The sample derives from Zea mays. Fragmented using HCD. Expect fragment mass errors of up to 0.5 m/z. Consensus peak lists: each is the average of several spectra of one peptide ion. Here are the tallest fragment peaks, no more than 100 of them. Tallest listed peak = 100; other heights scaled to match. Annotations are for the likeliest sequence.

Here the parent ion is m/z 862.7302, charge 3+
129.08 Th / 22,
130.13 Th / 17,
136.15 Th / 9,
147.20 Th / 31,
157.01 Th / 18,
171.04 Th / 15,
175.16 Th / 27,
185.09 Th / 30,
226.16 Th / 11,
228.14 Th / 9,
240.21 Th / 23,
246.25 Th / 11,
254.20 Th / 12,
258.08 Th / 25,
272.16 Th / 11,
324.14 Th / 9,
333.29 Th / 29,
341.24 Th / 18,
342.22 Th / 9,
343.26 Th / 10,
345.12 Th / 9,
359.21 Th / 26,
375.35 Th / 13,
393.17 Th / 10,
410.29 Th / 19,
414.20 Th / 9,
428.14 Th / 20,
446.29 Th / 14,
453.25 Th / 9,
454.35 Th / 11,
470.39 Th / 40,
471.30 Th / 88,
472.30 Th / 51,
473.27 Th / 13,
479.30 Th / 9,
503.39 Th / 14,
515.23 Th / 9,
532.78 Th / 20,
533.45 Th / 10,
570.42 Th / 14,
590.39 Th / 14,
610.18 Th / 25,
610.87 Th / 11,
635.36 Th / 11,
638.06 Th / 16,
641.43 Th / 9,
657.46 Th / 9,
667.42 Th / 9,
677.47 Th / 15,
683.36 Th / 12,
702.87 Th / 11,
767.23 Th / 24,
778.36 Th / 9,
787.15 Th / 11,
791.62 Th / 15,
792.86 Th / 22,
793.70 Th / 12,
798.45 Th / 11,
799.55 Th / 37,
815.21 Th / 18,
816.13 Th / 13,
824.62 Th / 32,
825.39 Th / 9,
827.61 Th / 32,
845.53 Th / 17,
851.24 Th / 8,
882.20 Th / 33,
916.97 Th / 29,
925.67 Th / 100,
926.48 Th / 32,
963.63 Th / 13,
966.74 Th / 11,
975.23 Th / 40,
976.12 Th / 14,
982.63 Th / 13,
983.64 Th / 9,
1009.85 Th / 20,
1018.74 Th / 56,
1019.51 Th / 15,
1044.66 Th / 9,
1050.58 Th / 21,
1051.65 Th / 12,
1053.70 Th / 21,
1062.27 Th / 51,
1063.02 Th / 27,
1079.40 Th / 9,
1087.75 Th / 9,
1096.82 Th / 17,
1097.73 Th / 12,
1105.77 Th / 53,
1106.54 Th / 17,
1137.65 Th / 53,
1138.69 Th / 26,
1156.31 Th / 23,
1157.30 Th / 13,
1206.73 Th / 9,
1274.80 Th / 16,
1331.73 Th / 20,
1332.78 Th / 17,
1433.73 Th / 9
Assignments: [(147.20, "y1+ +K"), (246.25, "y2+ +V"), (333.29, "y3+ +S"), (503.39, "y5+ +GL"), (590.39, "y6+ +S"), (677.47, "y7+ +S"), (791.62, "y8+ +N"), (963.63, "y10+ +TA"), (1050.58, "y11+ +S"), (1137.65, "y12+ +S"), (1274.80, "y13+ +H"), (638.06, "y13++"), (1331.73, "y14+ +G"), (824.62, "y17++ +NTT"), (882.20, "y18++ +D"), (925.67, "y19++ +S"), (975.23, "y20++ +V"), (1018.74, "y21++ +S"), (1062.27, "y22++ +S"), (1105.77, "y23++ +S"), (1156.31, "y24++ +T"), (1206.73, "y25++ +T"), (175.16, "b2+ +SS"), (470.39, "b10++"), (845.53, "y9-NH3+"), (359.21, "b4-H2O+"), (446.29, "y4+ or b5-H2O+"), (1051.65, "y11+ 13C"), (1138.69, "y12+ 13C"), (1332.78, "y14+ 13C")]
Proposed sequence: SSTTSSSVSDNTTGHSSTANSSGLSVK
Confidence in the match: confident
Also possible: none
Formula: C100H168N32O48
Explained intensity: 42%
Order not fixed by the main ion series: N11-T13, T18-A19, G23-L24